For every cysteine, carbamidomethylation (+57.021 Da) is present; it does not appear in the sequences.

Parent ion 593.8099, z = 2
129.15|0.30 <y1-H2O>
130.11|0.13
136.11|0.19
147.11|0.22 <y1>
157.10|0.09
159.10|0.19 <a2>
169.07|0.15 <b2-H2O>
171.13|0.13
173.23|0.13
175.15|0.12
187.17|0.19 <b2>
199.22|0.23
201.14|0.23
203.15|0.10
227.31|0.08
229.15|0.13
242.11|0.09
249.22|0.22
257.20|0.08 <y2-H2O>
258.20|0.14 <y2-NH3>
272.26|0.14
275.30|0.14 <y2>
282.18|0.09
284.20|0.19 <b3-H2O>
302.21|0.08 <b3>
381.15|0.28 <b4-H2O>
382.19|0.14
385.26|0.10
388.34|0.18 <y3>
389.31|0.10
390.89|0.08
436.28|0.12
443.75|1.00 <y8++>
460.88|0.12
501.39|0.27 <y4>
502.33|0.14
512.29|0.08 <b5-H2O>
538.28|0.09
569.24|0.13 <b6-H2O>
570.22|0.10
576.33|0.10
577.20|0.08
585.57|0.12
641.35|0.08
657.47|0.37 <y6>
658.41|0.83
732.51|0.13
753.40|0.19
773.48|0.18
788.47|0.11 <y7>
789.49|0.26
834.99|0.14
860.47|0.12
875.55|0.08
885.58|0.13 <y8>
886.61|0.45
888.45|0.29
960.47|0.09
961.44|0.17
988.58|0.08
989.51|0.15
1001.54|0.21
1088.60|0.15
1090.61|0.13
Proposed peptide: EGDPMGVIIQK
Confidence: very high
PTMs: none; Chemical formula: C51H87N13O17S; Calculated mass: 1185.6064 Da; Precursor mass error: -0.9 ppm; Matched intensity: 37%; Bonds covered: 8 of 10; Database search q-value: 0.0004; Observed mass: 1185.605 Da

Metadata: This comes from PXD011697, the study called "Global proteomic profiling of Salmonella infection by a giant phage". Conditions of this sample: organism: Salmonella enterica serovar Typhimurium; material: cells; medium: M9CA medium with glucose. Protease: trypsin. Instrument | Orbitrap Fusion Lumos. Fragment m/z values are accurate only to about 0.5.